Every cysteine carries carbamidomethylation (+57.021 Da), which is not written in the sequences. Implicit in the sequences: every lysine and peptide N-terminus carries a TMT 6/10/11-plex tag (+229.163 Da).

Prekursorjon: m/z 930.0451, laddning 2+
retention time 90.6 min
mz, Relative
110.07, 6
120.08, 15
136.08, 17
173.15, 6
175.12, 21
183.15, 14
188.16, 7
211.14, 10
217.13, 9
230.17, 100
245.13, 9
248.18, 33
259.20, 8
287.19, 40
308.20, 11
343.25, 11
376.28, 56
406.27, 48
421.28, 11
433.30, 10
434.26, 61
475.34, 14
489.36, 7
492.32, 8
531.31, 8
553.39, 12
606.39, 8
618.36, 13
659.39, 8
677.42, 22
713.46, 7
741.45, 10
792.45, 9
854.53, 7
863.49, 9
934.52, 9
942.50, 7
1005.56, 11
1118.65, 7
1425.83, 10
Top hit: GFPPILAAADAMVK 0.50; GFPPIIAAADAMVK 0.50
Leucine and isoleucine cannot be told apart here.
Explained peaks for the leading candidate:
Imm-F 120.08
internal-PI-CO 183.15
internal-PI 211.14
internal-FP-CO 217.13
cleaved tag 230.17
internal-FP 245.13
a1+ 259.20
b1+ 287.19
internal-PPI 308.20
y1+ 376.28
a2+ 406.27
internal-PPIL 421.28
b2+ 434.26
y2+ 475.34
internal-PPILA 492.32
b3+ 531.31
y3+ 606.39
y4+ 677.42
a5+ 713.46
b5+ 741.45
y5+ 792.45
b6+ 854.53
y6+ 863.49
y7+ 934.52
y8+ 1005.56
y9+ 1118.65
y12+ 1425.83

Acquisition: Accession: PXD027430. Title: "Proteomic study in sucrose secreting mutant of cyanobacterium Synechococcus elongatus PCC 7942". The sample material stems from Synechococcus elongatus PCC 7942 = FACHB-805. Proteomic analysis of a Synechococcus elongatus PCC 7942 strain engineered for inducible sucrose secretion, to see how sucrose export changes the proteome. Samples were TMT-labelled and pooled, so the single run holds several conditions mixed together. Sample details: strain: PCC 7942. The proteins had been digested by trypsin. Analysis was carried out on Q Exactive HF.